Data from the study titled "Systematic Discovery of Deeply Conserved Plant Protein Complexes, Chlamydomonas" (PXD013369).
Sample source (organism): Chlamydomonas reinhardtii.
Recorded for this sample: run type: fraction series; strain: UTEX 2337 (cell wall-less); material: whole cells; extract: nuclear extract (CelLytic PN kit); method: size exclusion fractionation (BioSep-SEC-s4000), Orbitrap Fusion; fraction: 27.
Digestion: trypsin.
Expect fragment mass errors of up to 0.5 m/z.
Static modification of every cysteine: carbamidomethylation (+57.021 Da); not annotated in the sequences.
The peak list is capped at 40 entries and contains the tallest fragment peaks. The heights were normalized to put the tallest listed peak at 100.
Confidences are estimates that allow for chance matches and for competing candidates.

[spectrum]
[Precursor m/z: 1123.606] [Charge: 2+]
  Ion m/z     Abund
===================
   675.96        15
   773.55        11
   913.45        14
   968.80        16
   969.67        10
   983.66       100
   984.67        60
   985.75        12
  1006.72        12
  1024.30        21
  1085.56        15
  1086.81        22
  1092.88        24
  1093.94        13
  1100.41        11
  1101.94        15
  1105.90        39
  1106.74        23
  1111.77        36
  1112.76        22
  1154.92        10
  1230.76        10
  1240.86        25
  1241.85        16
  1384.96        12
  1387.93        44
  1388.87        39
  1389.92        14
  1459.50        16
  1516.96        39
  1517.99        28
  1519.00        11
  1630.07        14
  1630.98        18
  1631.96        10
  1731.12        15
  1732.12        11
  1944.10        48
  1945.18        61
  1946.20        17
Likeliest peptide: AQNTTTLEFEKPLLELDKR (near certain, 99%)
Modified residues: none | Theoretical neutral mass: 2245.1954 Da | Intensity explained: 63% | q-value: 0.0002 | Source protein: acetyl-CoA carboxytransferase (CHLRE_12g519100v5, A8J646) | Residues: 67-85 | Observed mass: 2245.197 Da
Ion assignments: 773.55 y6, 983.66 y8, 1111.77 y9, 1240.86 y10, 1387.93 y11, 1516.96 y12, 1630.07 y13, 1731.12 y14, 1024.30 y17²⁺, 1006.72 b9, 1944.10 b17, 984.67 y8+i, 1112.76 y9+i, 1241.85 y10+i, 1388.87 y11+i, 1517.99 y12+i, 1732.12 y14+i, 1945.18 b17+i